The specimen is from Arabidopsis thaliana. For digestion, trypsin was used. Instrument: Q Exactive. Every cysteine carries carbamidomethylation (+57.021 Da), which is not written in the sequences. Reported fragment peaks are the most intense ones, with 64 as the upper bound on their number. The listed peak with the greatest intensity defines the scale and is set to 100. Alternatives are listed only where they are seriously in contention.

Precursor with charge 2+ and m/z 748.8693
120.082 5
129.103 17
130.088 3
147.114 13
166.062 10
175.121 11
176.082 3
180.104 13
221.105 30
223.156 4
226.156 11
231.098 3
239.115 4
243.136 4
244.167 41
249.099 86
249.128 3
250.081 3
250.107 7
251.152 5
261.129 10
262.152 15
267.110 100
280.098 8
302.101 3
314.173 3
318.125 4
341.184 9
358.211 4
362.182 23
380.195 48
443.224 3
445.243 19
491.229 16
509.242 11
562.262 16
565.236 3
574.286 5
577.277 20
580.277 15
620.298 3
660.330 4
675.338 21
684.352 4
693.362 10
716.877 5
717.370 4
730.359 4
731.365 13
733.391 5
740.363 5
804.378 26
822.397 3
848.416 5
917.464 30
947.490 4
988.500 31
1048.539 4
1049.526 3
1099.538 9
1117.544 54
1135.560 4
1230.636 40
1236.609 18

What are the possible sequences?
EHIEALETESNPK
Probability: 0.99

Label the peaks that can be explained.
m/z 267.110: b2
m/z 249.099: b2-18
m/z 1117.544: y10
m/z 380.195: b3
m/z 244.167: y2
m/z 1230.636: y11
m/z 988.500: y9
m/z 917.464: y8
m/z 804.378: y7
m/z 362.182: b3-18
m/z 675.338: y6
m/z 445.243: y4
m/z 129.103: y1-18
m/z 491.229: b4-18
m/z 562.262: b5-18
m/z 580.277: b5
m/z 147.114: y1
m/z 509.242: b4
m/z 226.156: y2-18
m/z 693.362: b6
m/z 1099.538: y10-18
m/z 341.184: y3-17
m/z 574.286: y5
m/z 251.152: internal-HI
m/z 740.363: precursor-17^2
m/z 358.211: y3
m/z 239.115: a2
m/z 684.352: y12^2
m/z 223.156: internal-HI-28
m/z 243.136: internal-IE
m/z 314.173: internal-IEA
m/z 130.088: y1-17
m/z 231.098: internal-ET
m/z 822.397: b7